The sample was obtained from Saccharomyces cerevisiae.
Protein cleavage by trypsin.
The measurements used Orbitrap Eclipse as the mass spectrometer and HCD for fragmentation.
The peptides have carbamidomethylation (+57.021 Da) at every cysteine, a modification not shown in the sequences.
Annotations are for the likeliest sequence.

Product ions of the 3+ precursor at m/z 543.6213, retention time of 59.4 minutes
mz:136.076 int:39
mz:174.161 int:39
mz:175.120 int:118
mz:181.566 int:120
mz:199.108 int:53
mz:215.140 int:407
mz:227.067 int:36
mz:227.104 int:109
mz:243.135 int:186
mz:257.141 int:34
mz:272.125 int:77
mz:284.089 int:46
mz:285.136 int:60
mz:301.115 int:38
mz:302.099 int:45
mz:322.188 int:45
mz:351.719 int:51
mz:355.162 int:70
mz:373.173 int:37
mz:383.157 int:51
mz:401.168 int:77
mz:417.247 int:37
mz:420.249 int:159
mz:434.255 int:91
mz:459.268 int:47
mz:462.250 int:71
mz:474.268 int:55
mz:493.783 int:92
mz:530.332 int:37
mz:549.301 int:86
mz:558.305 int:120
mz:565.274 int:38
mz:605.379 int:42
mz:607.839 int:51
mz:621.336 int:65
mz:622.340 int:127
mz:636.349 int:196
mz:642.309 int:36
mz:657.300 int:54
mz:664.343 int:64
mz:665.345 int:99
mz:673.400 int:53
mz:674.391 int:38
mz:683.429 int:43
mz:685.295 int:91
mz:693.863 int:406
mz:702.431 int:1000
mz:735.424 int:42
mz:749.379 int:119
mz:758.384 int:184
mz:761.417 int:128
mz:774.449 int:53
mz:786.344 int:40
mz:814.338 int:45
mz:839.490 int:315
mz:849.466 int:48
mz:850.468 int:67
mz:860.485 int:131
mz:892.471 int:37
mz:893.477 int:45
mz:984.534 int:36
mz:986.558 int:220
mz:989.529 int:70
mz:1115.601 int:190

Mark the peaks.
y1 +R at 175.12 | y2 +F at 322.19 | y4 +K[+42.0106]L at 605.38 | y5 +P at 702.43 | y5++ at 351.72 | y6 +H at 839.49 | y6++ at 420.25 | y7 +F at 986.56 | y7++ at 493.78 | y8 +E at 1115.60 | y8++ at 558.31 | y9++ +V at 607.84 | y10++ +G at 636.35 | y11++ +D at 693.86 | y12++ +E at 758.38 | b2 +IE at 243.14 | y8-H2O++ at 549.30 | y12-H2O++ at 749.38 | a2 at 215.14 | internal-FH-CO at 257.14 | internal-DGV at 272.13 | internal-EDG-H2O at 284.09 | internal-FH at 285.14 | internal-EDG at 302.10 | internal-EDGV at 401.17

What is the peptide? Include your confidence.
* IEDGVEFHPK[+42.0106]LFR	high

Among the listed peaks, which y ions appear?
y1, y2, y4, y5, y6, y7, y8, y9, y10, y11 and y12.

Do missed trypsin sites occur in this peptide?
The peptide contains none.

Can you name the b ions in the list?
b2.